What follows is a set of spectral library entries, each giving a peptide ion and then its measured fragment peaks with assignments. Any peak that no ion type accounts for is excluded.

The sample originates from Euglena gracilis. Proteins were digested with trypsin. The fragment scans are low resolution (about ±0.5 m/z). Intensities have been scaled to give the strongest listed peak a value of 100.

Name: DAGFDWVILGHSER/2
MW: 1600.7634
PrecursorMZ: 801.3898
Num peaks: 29
244.06 13 b3+
391.13 10 y3+ or b4+
506.16 31 b5+
507.16 7 b5+ iso1
511.20 5 y4-NH3+
528.22 15 y4+
548.77 7 y9++
567.24 5 y5-H2O+
585.25 92 y5+
586.25 26 y5+ iso1
606.28 11 y10++ or b11++
664.25 24 a6+
680.33 12 y6-H2O+ or y11++
692.24 30 b6+
693.23 7 b6+ iso1
698.33 93 y6+
699.34 19 y6+ iso1
708.36 6 y12++
743.85 13 y13++
791.32 32 b7+
811.43 100 y7+
812.43 44 y7+ iso1
904.41 5 b8+
910.50 21 y8+
911.49 14 y8+ iso1
1096.58 29 y9+
1097.58 8 y9+ iso1
1211.62 10 y10+
1212.60 6 y10+ iso1
ID confidence: confident, 99%

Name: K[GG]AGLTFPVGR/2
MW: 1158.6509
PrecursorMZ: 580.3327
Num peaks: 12
343.15 9 a3+
428.23 29 y4+
484.25 23 b4+
575.31 14 y5+
676.35 90 y6+
732.38 16 b6+
789.45 20 y7+
846.47 100 y8+
847.47 70 y8+ iso1
917.51 15 y9+
918.51 9 y9+ iso1
967.49 11 b9-H2O+
ID confidence: confident, 99%